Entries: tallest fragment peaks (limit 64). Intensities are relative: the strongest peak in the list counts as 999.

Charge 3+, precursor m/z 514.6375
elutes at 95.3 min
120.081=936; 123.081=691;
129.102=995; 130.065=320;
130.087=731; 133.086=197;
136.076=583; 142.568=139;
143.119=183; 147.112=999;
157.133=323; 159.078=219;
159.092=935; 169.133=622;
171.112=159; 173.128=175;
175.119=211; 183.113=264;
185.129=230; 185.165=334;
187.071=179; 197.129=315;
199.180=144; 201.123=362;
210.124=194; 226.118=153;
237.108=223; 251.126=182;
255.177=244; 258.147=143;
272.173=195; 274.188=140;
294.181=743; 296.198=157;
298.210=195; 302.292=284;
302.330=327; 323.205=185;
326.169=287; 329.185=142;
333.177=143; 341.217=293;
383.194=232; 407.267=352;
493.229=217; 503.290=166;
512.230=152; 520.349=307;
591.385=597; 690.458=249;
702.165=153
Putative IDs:
  VLQPVEGEVAILFK [high]
PTMs: none
Molecular formula: C73H120N16O20
Theoretical neutral mass: 1540.8865 Da
Error: +2.7 ppm
Intensity explained: 46%
Backbone bonds with an ion: 8 of 13
Protein: CD166 antigen (Alcam, Q61490)
Position in protein: 176-189
Taxon: Mus musculus
Order not shown by the fragments: V1-Q3, P4-V5, E6-E8
What each peak is:
y1	147.112
y2	294.181
y3	407.267
y4	520.349
y5	591.385
y5^2+	296.198
y6	690.458
y9^2+	503.290
b3	341.217
y1-H2O	129.102
y1-NH3	130.087
b3-H2O	323.205
a2	185.165
internal AIL	298.210
internal PVE	326.169
internal PVEG	383.194
imm F	120.081

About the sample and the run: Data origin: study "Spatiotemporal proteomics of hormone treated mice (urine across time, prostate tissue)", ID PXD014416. Sample species: Mus musculus. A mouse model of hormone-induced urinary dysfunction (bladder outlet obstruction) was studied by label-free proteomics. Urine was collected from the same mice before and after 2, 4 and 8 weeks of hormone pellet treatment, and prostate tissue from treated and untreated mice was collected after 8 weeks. Enzyme: trypsin. Precursors were fragmented using HCD; instrument: Q Exactive.